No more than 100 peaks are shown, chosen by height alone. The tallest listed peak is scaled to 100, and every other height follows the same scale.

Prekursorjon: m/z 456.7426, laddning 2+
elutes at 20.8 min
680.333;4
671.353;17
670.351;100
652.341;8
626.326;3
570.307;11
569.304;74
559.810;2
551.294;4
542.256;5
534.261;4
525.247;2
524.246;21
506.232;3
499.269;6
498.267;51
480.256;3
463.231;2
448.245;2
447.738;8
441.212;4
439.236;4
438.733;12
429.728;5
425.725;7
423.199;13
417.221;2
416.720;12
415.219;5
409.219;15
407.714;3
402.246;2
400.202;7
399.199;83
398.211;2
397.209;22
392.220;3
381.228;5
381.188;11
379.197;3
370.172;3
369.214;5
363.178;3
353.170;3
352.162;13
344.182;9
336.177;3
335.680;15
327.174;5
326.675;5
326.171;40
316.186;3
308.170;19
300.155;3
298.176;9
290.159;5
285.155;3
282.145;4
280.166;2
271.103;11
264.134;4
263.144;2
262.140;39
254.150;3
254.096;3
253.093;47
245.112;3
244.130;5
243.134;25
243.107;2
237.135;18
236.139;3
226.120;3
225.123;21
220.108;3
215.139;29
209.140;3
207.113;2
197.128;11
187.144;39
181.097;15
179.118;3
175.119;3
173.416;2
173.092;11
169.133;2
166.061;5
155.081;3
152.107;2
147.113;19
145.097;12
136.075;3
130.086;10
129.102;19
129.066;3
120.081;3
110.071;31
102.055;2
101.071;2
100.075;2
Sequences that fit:
  (fo)-TLTAVHDK (85%)
  anything else (15%)
PTMs: formylation on the N-terminus
Molecular formula: C39H65N11O14
Calculated mass: 911.4712 Da
Error: -0.7 ppm
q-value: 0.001
Precursor neutral mass: 911.471 Da
Order taken from the database: none
Peak annotations: 102.055 a1+, 110.071 H immonium, 129.102 y1-H2O+, 130.086 y1-NH3+, 145.097 internal-TA-CO, 147.113 y1+, 155.081 internal-TA-H2O, 173.092 internal-TA, 209.140 internal-VH-CO, 215.139 a2+, 225.123 b2-H2O+, 237.135 internal-VH, 243.134 b2+, 244.130 y2-H2O+, 245.112 y2-NH3+, 253.093 internal-HD, 254.096 internal-HD 13C, 262.140 y2+, 263.144 y2+ 13C, 285.155 y5++, 308.170 internal-AVH, 316.186 a3+, 335.680 y6++, 344.182 b3+, 352.162 internal-VHD, 381.188 y3-H2O+, 392.220 y7++, 397.209 b4-H2O+, 398.211 b4-H2O+ 13C, 399.199 y3+, 400.202 y3+ 13C, 409.219 internal-TAVH, 415.219 b4+, 423.199 internal-AVHD, 447.738 precursor-H2O++, 480.256 y4-H2O+, 498.267 y4+, 499.269 y4+ 13C, 551.294 y5-H2O+, 569.304 y5+, 570.307 y5+ 13C, 652.341 y6-H2O+, 670.351 y6+, 671.353 y6+ 13C

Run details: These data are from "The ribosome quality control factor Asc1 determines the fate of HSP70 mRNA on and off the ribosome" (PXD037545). Derived from Saccharomyces cerevisiae. Recorded for this sample: strain: BY4741; material: cell lysate; genotype: Asc1-3xFLAG tagged; treatment: heat shock 42°C; time: 1 h; medium: YPD; extract: anti-FLAG immunoprecipitation. Digested with trypsin. Acquisition instrument: Orbitrap Fusion.